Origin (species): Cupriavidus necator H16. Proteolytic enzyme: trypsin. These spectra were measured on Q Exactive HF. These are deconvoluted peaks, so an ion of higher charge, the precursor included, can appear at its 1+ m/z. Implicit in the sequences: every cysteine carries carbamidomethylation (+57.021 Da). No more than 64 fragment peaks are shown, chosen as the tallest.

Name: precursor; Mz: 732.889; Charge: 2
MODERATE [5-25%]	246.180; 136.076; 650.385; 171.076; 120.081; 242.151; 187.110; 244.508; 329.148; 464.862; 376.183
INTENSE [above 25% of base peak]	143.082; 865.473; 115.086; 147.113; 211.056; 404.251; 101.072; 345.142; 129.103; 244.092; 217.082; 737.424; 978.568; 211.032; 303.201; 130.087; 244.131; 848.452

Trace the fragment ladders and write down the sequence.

Precursor: m/z 732.889; charge: 2+; neutral mass: 1463.763 Da.

From the C-terminus, the y series, with water plus one proton (19.018) as its origin:
y1 147.113: +128.095 = K
y2 246.180: +99.067 = V
y3 303.201: +57.021 = G
y4 404.251: +101.050 = T
y6 650.385: +246.134 = a gap, perhaps F + V
y7 737.424: +87.039 = S
y8 865.473: +128.049 = Q
y9 978.568: +113.095 = L/I
Last y -> MH+ (whole peptide): 486.20 = residues not identified by this step

b series read N-terminus first; origin at a proton (1.007):
b2 143.082: +142.075 = perhaps A + A
b3 244.131: +101.049 = T

From b 244.131, y 978.568 and the neutral mass: 243.08 = a gap, perhaps D + Q, or E + N

Reading, N- to C-terminus: {142.075}T{243.08}LQS{246.134}TGVK (unresolved stretches are given as masses). Each L may be isoleucine.

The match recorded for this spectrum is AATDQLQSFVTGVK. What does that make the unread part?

142.075 Da is AA, whose residues add up to 142.074.
243.08 Da is DQ, whose residues add up to 243.086.
246.134 Da is FV, whose residues add up to 246.137.
Peptide mass: 1463.762 Da (calculated).

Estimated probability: 99%
What each peak is: 101.072 is Q immonium; 115.086 is a2; 120.081 is F immonium; 129.103 is y1-H2O; 130.087 is y1-NH3; 143.082 is b2; 147.113 is y1; 217.082 is internal TD; 242.151 is internal QL; 244.092 is internal DQ; 244.131 is b3; 246.180 is y2; 303.201 is y3; 345.142 is internal TDQ; 404.251 is y4; 650.385 is y6; 737.424 is y7; 848.452 is y8-NH3; 865.473 is y8; 978.568 is y9